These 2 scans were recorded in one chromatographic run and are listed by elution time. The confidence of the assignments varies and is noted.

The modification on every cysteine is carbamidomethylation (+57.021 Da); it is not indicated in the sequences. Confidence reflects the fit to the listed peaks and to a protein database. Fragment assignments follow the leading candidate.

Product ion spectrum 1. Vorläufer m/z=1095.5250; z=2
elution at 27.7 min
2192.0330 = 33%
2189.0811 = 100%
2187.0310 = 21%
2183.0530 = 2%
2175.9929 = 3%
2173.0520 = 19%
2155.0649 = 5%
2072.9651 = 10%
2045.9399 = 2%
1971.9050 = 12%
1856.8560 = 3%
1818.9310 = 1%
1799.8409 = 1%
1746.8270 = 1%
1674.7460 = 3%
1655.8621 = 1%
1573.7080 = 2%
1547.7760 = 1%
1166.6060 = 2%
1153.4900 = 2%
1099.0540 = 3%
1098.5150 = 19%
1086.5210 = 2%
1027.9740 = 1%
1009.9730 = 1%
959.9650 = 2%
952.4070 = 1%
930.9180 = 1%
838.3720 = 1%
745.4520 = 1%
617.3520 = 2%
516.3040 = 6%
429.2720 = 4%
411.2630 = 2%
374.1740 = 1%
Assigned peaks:
429.27  y4+
516.30  y5+
617.35  y6+
1166.61  y11+
1153.49  b10+
1573.71  b14+
1674.75  b15+
1971.91  b18+
2072.97  b19+
411.26  y4-H2O+
1027.97  b19-H2O++
1086.52  precursor-H2O++
Sequences that fit: {"SGEVYTCQVEHPSVTSPLTV": "90%"}
Mods: only the fixed ones | Molecular formula: C94H148N24O34S | Cleavage: one end was not made by the enzyme

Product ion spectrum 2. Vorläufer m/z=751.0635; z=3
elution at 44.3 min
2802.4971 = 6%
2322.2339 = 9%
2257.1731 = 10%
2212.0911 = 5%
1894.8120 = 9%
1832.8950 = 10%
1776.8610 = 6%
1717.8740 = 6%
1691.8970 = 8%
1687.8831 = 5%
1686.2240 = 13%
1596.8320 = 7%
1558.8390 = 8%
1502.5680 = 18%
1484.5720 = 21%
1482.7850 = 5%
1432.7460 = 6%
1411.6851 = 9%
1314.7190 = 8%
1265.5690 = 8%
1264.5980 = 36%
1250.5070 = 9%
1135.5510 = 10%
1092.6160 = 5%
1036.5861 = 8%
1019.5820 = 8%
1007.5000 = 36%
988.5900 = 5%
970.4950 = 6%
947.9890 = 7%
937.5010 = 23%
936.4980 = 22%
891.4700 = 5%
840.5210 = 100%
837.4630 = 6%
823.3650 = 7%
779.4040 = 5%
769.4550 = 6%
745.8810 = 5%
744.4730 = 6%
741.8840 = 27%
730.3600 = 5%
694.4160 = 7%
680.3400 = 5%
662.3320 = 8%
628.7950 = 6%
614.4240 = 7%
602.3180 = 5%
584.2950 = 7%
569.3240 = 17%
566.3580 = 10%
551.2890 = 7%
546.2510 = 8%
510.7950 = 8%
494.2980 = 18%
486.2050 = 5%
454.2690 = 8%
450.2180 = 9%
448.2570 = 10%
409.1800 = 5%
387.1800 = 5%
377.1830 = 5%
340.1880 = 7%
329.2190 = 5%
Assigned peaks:
614.42  y5+
840.52  y7+
494.30  y8++
486.21  b4+
1007.50  b9+
1135.55  b10+
1264.60  b11+
1411.69  b12+
340.19  internal PEI
566.36  internal PEIII
694.42  internal PEIIIQ
Sequences that fit: {"CTIQ(-nh3)VTHLAQEFPEIIIQK": "35%"}

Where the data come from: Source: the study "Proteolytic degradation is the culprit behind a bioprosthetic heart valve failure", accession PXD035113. Sampled organism(s): Homo sapiens. The study asks which factors drive structural valve deterioration of bioprosthetic heart valves fixed with ethylene glycol diglycidyl ether (EGDE) instead of glutaraldehyde. Proteomes of EGDE-treated bioprosthetic valves explanted because of structural valve deterioration were compared with native aortic valves excised for calcific aortic valve disease. The protease here was trypsin. The peptides were measured on maXis.